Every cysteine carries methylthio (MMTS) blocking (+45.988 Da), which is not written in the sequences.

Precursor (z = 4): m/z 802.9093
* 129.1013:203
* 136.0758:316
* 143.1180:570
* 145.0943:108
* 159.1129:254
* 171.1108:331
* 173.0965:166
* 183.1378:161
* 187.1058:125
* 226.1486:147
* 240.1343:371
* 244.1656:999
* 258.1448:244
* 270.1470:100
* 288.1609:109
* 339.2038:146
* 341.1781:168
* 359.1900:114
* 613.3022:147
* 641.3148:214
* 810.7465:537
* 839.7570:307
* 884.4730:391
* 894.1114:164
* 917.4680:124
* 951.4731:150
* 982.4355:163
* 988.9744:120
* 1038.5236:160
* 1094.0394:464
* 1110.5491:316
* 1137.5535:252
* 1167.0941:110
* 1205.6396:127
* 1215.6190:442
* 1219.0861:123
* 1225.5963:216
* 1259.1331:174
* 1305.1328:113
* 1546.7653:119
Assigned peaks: 244.1656 [y(2) +PK], 359.1900 [y(3) +D], 884.4730 [y(8)], 1225.5963 [y(11) +PED], 613.3022 [y(11)^2+], 1038.5236 [y(18)^2+], 1110.5491 [y(20)^2+ +GS], 1167.0941 [y(21)^2+ +L], 1215.6190 [y(22)^2+ +P], 810.7465 [y(22)^3+], 1259.1331 [y(23)^2+ +S], 839.7570 [y(23)^3+], 894.1114 [y(24)^3+ +Y], 951.4731 [y(26)^3+ +TA], 171.1108 [b(2) +GI], 258.1448 [b(3) +S], 129.1013 [y(1)-H2O], 341.1781 [y(3)-H2O], 240.1343 [b(3)-H2O], 339.2038 [b(4)-H2O], 143.1180 [a(2)], 159.1129 [int(SV-CO)], 187.1058 [int(SV)], 641.3148 [int(PSLLDD)], 136.0758 [immonium Y]
Candidate: GISVTAYSPLGSPDRPWAKPEDPSLLDDPK - 0.90
PTMs: none | Elemental formula: C144H222N36O47 | Calculated mass: 3207.6088 Da | Precursor error: -0.2 ppm | Bonds covered: 13 of 29 | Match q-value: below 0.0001 | From protein: aldose reductase (AKR1B1, A0A8V0YJV4) | Residues: 330-359 | Organism: Gallus gallus | Observed mass: 3207.608 Da | Residues whose order the peaks leave open: G1-I2, T5-A6, G11-S12, P13-K19, P20-D22, P23-D27, P29-K30

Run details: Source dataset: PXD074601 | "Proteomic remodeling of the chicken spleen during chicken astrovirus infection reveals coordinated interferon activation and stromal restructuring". The sample comes from Gallus gallus. Experimental condition: strain: specific-pathogen-free White Leghorn; material: spleen; time: 4 days post-infection. Digest: trypsin. Tandem mass spectra were obtained on Q Exactive.